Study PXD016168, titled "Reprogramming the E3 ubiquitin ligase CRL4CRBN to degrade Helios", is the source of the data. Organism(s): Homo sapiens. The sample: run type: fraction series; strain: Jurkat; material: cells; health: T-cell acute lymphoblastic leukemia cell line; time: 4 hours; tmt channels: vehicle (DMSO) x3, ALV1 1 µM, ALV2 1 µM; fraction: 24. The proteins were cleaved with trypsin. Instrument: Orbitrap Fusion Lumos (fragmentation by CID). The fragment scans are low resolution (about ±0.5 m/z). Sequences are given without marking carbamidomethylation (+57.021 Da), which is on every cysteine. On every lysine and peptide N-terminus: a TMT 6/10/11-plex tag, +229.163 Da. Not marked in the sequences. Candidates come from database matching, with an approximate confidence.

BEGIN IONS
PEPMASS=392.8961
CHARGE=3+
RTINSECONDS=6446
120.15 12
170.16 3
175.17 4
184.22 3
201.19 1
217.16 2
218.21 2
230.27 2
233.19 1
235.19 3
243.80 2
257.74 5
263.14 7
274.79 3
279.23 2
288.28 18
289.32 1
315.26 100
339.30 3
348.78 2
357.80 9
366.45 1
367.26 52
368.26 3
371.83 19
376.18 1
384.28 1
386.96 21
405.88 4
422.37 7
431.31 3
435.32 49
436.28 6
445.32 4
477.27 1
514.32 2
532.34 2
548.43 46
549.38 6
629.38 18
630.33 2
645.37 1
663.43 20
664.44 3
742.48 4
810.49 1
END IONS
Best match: HFDLFLR, 99%
PTMs: only the fixed ones
Calculated mass: 1175.6654 Da
Precursor error: +0.9 ppm
Explained intensity: 87%
Cleavages seen: 6 of 6
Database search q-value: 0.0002
Protein: MSL complex subunit 3 (MSL3, Q8N5Y2)
Residues whose order the peaks leave open: none
Peak labels: 175.17 y1, 288.28 y2, 435.32 y3, 548.43 y4, 274.79 y4++, 663.43 y5, 810.49 y6, 405.88 y6++, 367.26 b1, 184.22 b1++, 514.32 b2, 257.74 b2++, 629.38 b3, 315.26 b3++, 742.48 b4, 371.83 b4++, 445.32 b5++, 339.30 a1, 386.96 parent-H2O+++, 120.15 imm F, 368.26 b1 13C, 549.38 y4 13C, 630.33 b3 13C, 664.44 y5 13C